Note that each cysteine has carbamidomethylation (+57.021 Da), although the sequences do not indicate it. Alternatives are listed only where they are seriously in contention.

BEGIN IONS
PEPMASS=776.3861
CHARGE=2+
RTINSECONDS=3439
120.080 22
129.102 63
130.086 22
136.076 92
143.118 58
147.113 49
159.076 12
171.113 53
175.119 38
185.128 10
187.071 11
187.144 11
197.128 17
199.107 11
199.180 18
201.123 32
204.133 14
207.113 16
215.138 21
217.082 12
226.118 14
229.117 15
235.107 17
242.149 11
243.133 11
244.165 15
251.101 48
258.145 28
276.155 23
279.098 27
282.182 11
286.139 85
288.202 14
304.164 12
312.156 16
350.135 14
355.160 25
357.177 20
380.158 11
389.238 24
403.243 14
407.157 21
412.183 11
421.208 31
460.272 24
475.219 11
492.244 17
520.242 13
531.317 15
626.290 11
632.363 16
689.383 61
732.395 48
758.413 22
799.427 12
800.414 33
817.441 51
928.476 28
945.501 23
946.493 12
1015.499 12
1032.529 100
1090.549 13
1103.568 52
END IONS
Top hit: GLDYASQQGTAALQ[+0.9840]K
Match confidence: secure
Mods: deamidation on Q14
Theoretical neutral mass: 1550.7577 Da
Share of listed intensity explained: 70%
Backbone bonds with an ion: 13 of 14
Source protein: Bactericidal permeability-increasing protein (BPI, P17213)
Location: 44-58
Residues whose order the peaks leave open: G1-L2
Peaks accounted for:
y1 147.11
y2 276.16
y3 389.24
y4 460.27
y5 531.32
y6 632.36
y7 689.38
y8 817.44
y9 945.50
y10 1032.53
y11 1103.57
b2 171.11
b3 286.14
b5 520.24
y1-H2O 129.10
y1-NH3 130.09
y8-H2O 799.43
y8-NH3 800.41
y9-NH3 928.48
y10-NH3 1015.50
a2 143.12
a3 258.15
a5 492.24
int(AS) 159.08
int(AL) 185.13
int(LD-CO) 201.12
int(YA-CO) 207.11
int(LQ[+0.9840]-CO) 215.14
int(LD) 229.12
int(YA) 235.11
int(LQ[+0.9840]) 243.13
int(DY-CO) 251.10
int(DY) 279.10
int(DYA) 350.14
imm Y 136.08

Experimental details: Source species: Homo sapiens. Sample conditions: material: dental calculus (archaeological). The protease here was trypsin. The mass spectrometer used was Q Exactive Plus, with HCD as the fragmentation method.